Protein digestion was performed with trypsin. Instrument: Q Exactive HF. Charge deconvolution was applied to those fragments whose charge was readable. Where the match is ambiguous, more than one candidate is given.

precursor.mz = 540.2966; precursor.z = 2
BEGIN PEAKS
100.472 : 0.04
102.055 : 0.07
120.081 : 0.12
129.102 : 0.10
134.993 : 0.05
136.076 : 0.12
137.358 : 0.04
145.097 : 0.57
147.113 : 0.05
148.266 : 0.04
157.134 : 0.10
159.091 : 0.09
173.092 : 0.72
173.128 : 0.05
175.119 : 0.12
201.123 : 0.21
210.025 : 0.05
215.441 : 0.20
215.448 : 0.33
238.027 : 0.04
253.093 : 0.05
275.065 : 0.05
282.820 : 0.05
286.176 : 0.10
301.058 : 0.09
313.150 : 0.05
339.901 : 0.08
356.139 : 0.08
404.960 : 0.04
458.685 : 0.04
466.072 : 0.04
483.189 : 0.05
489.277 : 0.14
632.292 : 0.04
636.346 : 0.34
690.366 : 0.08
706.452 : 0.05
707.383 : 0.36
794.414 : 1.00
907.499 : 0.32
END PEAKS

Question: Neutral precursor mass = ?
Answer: In daltons, 1078.579, from (m/z − 1.00728) × 2.

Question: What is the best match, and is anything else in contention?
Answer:
1) TALSAFSNIR - 99%

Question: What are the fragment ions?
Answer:
mz,ion
120.081,imm(F)
145.097,a2
173.092,b2
173.128,int(LS-CO)
175.119,y1
201.123,int(LS)
286.176,b3
489.277,y4
636.346,y5
707.383,y6
794.414,y7
907.499,y8

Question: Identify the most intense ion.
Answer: Identity of m/z 794.414: y7 - the last 7 residues (SAFSNIR), charge 1+.